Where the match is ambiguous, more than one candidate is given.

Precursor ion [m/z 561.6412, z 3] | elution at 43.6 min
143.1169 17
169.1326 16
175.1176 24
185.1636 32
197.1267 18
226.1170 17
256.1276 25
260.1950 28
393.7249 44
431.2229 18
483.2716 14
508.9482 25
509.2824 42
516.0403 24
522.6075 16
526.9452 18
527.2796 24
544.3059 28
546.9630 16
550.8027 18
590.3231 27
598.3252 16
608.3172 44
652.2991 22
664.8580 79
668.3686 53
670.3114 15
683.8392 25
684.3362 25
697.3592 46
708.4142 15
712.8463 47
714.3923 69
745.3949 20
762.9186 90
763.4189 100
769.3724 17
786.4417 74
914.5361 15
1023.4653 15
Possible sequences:
1. (cam)-TPVIDADKPVSSQLR | 65%
Measured neutral mass: 1681.902 Da
Interpreted peaks:
- int PV-CO, 169.1326
- y1, 175.1176
- int PV, 197.1267
- b2, 256.1276
- y7++, 393.7249
- y14+++, 508.9482
- y14+++ isotope, 509.2824
- y10++, 550.8027
- y5, 590.3231
- y11++, 608.3172
- y12++, 664.8580
- y13++, 714.3923
- y14++, 762.9186
- y14++ isotope, 763.4189
- b7, 769.3724
- y7, 786.4417
- y8, 914.5361

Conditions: Sample source (organism): Homo sapiens. Proteolysis was carried out with trypsin. Fragmentation was carried out by HCD, with Orbitrap Fusion Lumos as the instrument.